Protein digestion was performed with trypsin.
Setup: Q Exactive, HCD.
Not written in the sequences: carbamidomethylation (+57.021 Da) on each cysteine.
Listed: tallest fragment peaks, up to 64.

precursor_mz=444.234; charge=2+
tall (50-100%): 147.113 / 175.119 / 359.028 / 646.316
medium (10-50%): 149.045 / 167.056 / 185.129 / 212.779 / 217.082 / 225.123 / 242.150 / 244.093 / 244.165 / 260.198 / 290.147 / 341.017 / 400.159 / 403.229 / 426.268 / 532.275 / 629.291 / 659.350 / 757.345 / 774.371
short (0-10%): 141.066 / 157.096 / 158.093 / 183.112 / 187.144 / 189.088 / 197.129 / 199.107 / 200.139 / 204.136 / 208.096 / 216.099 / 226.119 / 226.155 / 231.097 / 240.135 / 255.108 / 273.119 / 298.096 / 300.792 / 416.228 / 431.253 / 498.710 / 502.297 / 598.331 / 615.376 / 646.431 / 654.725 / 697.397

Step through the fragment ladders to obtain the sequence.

In neutral form, the 2+ precursor at m/z 444.234 has a mass of 886.453 Da.

y-ion series, C-terminus onward, starting at 19.018 (water plus a proton):
y1 175.119: +156.101 = R
y2 290.147: +115.028 = D
y3 403.229: +113.082 = L/I
y4 532.275: +129.046 = E
y5 646.316: +114.041 = N
y6 774.371: +128.055 = Q
Spacing between the final y ion and MH+: 113.09 = L/I

The matching peptide is LQNEIDR; 886.451 Da is its calculated mass. Note that the steps do not separate L from I.

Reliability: almost certain
Interpreted peaks: y(1)-17 158.09 | y(1) 175.12 | b(2)-17 225.12 | b(2) 242.15 | y(2)-17 273.12 | y(2) 290.15 | y(3) 403.23 | y(4) 532.28 | y(5)-17 629.29 | y(5) 646.32 | y(6)-17 757.35 | y(6) 774.37